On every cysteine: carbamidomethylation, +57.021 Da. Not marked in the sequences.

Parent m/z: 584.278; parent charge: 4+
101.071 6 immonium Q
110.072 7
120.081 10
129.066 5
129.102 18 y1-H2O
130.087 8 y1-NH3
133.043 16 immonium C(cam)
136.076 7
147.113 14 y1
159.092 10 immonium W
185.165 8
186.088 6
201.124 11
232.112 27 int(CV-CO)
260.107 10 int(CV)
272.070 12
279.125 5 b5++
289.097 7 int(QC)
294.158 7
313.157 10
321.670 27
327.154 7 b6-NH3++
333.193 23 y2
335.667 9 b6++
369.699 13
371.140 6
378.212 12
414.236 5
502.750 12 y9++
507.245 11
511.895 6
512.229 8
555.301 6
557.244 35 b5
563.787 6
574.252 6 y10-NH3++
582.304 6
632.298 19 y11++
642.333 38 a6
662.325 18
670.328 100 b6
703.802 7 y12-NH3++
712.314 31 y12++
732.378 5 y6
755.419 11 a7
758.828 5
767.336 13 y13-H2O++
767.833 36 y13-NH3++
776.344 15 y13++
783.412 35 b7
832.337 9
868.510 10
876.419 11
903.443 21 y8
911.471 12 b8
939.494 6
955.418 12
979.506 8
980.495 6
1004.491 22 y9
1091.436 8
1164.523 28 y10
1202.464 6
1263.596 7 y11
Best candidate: DNRGNLLQCVCTGNGRGEWK
Match probability: 99%
Mods: only the fixed ones | Molecular formula: C94H152N34O32S2 | Monoisotopic mass: 2333.0753 Da | From protein: Fibronectin (Fn1, P11276) | Residues the ladder does not order: D1-N5, G13-N14, G15-E18

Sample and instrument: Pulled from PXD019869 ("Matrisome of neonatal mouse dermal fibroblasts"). The sample is from Mus musculus. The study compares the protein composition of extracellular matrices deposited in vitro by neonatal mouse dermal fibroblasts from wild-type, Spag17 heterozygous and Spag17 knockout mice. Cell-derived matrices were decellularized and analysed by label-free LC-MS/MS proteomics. The sample: material: extracellular matrix deposited by neonatal dermal fibroblasts; genotype: wild type; extract: decellularized matrix, urea solubilized, deglycosylated, Lys-C/trypsin digest. The protease used was trypsin. Acquired on LTQ Orbitrap Velos.